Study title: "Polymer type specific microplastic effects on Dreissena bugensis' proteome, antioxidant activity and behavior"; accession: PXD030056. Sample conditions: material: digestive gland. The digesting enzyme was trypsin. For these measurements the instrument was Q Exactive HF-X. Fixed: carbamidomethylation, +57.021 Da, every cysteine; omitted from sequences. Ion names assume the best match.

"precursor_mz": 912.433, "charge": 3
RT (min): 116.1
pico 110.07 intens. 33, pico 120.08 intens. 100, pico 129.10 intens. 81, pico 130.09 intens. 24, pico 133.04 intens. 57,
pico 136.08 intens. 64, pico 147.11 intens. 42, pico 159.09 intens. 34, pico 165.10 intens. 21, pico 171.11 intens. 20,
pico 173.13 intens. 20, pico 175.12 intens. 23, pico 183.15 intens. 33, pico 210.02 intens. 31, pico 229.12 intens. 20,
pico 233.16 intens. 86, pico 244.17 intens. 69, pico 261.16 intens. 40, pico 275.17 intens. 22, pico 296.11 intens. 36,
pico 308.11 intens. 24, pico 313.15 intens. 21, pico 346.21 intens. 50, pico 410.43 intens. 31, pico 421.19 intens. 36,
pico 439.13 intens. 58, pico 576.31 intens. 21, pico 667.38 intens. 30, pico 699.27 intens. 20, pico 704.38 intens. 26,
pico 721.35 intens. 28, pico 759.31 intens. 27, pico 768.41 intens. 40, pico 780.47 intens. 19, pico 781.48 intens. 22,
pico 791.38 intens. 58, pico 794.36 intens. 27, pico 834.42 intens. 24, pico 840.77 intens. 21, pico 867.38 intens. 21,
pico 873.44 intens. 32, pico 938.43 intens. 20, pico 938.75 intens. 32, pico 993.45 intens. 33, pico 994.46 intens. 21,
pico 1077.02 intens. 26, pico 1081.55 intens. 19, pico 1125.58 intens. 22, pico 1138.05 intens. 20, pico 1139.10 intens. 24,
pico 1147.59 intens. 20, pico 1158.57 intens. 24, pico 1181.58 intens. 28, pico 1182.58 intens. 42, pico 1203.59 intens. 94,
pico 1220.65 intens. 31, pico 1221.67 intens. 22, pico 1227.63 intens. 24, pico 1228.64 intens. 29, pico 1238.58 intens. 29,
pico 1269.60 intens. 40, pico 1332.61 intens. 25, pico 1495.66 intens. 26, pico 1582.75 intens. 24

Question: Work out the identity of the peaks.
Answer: y1 +K (147.11), y2 +Q (275.17), y3 +A (346.21), y5 +MV (576.31), y6 +Q (704.38), y8 +CE (993.45), y10 +PL (1203.59), y11 +E (1332.61), b2 +LF (261.16), b3 +C (421.19), y1-H2O (129.10), y1-NH3 (130.09), a2 (233.16), CYD internal (439.13), PLCEQM internal (759.31), immonium F (120.08), immonium C(cam) (133.04), immonium Y (136.08)

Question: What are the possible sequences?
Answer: LFCYDLSVNKYEPLCEQMVAQK
Confidence in the match: confident, 99%

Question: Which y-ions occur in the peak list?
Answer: y1, y2, y3, y5, y6, y8, y10 and y11.

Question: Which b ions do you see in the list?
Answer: b2 and b3.

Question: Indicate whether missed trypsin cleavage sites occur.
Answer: Cleavage was missed after K10, for a total of 1.

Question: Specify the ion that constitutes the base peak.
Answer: Ion immonium F is the peak at m/z 120.08: the immonium ion of phenylalanine.